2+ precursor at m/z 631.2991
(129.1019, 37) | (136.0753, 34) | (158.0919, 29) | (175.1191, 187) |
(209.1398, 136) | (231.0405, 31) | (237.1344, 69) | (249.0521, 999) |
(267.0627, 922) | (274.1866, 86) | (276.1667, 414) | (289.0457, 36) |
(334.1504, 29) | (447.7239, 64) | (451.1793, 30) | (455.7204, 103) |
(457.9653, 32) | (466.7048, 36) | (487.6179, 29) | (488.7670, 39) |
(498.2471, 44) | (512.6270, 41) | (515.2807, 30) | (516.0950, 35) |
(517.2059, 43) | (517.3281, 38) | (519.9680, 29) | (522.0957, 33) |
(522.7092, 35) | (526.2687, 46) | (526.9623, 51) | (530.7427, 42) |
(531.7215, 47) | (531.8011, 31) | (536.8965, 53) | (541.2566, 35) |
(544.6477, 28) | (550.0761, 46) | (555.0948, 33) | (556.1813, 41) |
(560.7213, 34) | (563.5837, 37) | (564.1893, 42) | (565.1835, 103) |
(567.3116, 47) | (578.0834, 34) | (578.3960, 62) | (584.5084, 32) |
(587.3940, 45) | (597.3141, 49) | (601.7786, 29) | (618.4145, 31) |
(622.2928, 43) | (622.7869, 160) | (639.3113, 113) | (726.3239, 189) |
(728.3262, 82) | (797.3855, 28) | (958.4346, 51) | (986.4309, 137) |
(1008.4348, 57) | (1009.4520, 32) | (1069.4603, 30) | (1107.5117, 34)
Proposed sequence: HVDRDAYETR
Posterior probability: 98%
Chemical formula: C52H80N18O19
Matched intensity: 29%
Backbone bonds with an ion: 5 of 9
Observed mass: 1260.584 Da
Marked peaks: 175.1191 = y1, 276.1667 = y2, 639.3113 = y5, 455.7204 = y7^2, 237.1344 = b2, 986.4309 = b8, 158.0919 = y1-17, 1008.4348 = y8-17, 1107.5117 = y9-17, 334.1504 = b3-18, 1069.4603 = b9-18, 209.1398 = a2, 958.4346 = a8, 622.2928 = precursor-18^2, 622.7869 = precursor-17^2, 136.0753 = immonium Y

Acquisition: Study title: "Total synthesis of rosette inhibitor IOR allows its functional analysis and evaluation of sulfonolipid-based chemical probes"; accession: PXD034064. The peptides result from digestion with trypsin.